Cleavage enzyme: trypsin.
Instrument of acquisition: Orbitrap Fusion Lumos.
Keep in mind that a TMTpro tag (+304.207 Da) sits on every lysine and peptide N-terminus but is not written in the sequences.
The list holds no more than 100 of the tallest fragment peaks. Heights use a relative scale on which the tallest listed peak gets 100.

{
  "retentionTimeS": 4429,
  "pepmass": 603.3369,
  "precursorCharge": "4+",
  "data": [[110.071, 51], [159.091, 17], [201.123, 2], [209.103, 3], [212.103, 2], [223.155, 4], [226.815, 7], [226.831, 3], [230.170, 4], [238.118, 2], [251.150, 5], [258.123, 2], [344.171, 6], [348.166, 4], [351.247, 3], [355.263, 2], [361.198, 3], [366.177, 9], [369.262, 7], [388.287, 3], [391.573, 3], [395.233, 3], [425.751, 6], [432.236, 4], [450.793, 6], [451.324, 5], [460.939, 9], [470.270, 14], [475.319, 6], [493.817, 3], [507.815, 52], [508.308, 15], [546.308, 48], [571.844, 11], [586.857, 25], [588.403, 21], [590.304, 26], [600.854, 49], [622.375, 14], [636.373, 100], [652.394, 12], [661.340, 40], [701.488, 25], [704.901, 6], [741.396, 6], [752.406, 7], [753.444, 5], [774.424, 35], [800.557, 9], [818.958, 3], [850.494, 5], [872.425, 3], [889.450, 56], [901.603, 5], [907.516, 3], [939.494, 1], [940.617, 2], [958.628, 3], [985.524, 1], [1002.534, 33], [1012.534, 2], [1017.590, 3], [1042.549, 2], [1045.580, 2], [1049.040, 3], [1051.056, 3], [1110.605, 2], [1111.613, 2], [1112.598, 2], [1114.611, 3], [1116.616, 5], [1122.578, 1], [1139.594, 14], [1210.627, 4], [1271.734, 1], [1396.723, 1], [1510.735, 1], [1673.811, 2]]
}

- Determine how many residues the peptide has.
  A total of 15 residues.

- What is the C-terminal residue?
  Arginine (R)

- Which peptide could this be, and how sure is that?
  1) KYNWAHLDIAGTAWR (0.99)

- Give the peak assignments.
  H immonium = 110.071, W immonium = 159.091, internal-AH = 209.103, internal-HL-28 = 223.155, internal-HL = 251.150, internal-WA = 258.123, y2-17 = 344.171, y2 = 361.198, internal-HLD = 366.177, b1(2+) = 369.262, y3 = 432.236, b2(2+) = 450.793, b6(3+) = 470.270, b3(2+) = 507.815, b8(3+) = 546.308, y5 = 590.304, b4(2+) = 600.854, b5(2+) = 636.373, y6 = 661.340, b6(2+) = 704.901, y7 = 774.424, b8(2+) = 818.958, y8-17 = 872.425, y8 = 889.450, y9 = 1002.534, y10 = 1139.594, y11 = 1210.627, b5 = 1271.734, y14 = 1673.811

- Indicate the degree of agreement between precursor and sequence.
  Calculation gives m/z 603.3373, hence an error of -0.7 ppm.

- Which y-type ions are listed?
  y2, y3, y5, y6, y7, y8, y9, y10, y11 and y14.

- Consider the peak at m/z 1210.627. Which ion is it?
  The peak at m/z 1210.627 is the ion y11, which here means the last 11 residues (AHLDIAGTAWR), charge 1+.